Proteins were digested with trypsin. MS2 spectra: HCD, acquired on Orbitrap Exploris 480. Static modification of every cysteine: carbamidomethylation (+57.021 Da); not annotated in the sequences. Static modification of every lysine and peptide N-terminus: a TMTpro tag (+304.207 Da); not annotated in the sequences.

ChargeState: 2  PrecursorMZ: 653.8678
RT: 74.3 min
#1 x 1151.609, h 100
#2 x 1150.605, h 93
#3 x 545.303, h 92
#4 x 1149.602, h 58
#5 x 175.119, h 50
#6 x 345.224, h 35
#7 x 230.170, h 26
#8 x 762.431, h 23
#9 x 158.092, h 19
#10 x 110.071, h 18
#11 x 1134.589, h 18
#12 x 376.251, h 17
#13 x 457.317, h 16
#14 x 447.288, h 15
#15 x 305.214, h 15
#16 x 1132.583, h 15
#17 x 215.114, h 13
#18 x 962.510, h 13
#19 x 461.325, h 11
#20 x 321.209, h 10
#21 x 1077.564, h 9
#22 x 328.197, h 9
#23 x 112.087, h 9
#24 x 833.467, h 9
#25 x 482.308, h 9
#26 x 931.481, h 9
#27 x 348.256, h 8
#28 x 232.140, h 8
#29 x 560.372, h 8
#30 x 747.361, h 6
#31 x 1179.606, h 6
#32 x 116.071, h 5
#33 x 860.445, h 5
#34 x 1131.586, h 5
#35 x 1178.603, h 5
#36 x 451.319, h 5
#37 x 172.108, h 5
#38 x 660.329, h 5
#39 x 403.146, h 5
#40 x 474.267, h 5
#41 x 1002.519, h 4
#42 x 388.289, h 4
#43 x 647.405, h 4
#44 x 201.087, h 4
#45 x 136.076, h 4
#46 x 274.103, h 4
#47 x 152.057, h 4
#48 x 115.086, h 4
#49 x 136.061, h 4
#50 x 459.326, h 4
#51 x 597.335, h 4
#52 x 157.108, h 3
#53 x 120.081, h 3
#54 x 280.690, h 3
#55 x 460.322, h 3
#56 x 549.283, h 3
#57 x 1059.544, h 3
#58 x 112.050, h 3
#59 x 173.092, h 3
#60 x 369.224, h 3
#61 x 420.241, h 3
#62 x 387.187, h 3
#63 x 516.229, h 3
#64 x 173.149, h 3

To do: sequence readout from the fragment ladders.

The uncharged mass of the precursor at m/z 653.8678 (2+) is 1305.721 Da.

y series, C-terminal end first, starting from the mass of water plus a proton (19.018):
y1 175.119: +156.101 = R
y2 232.140: +57.021 = G
y3 345.224: +113.084 = L/I
y4 474.267: +129.043 = E
y5 545.303: +71.036 = A
y6 660.329: +115.026 = D
y7 747.361: +87.032 = S
y8 860.445: +113.084 = L/I
y9 931.481: +71.036 = A
How far from the last y ion to MH+? 375.25 = A with the terminal +304.21

Reading the b ions from the N-terminus, with a proton (1.007) as the start:
b1 376.251: +375.244 = A with the terminal +304.21
b2 447.288: +71.037 = A
b3 560.372: +113.084 = L/I
b4 647.405: +87.033 = S
b5 762.431: +115.026 = D
b6 833.467: +71.036 = A
b7 962.510: +129.043 = E
From the last b ion to the whole peptide (MH+, less water): 326.21 = residues left unassigned

Peptide match AALSDAELGR; calc. mass 1305.721 Da. Telling L from I takes more than these masses.

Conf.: 99%
Fragment matches: {"175.119": "y1 +R", "232.140": "y2 +G", "345.224": "y3 +L", "474.267": "y4 +E", "545.303": "y5 +A", "660.329": "y6 +D", "747.361": "y7 +S", "860.445": "y8 +L", "931.481": "y9 +A", "376.251": "b1 +A", "447.288": "b2 +A", "560.372": "b3 +L", "647.405": "b4 +S", "762.431": "b5 +D", "833.467": "b6 +A", "962.510": "b7 +E", "157.108": "y1-H2O", "158.092": "y1-NH3", "215.114": "y2-NH3", "328.197": "y3-NH3", "348.256": "a1", "173.092": "internal AE-CO", "201.087": "internal AE", "274.103": "internal SDA", "387.187": "internal ALSD", "403.146": "internal SDAE", "112.087": "Imm-R-NH3", "305.214": "whole tag"}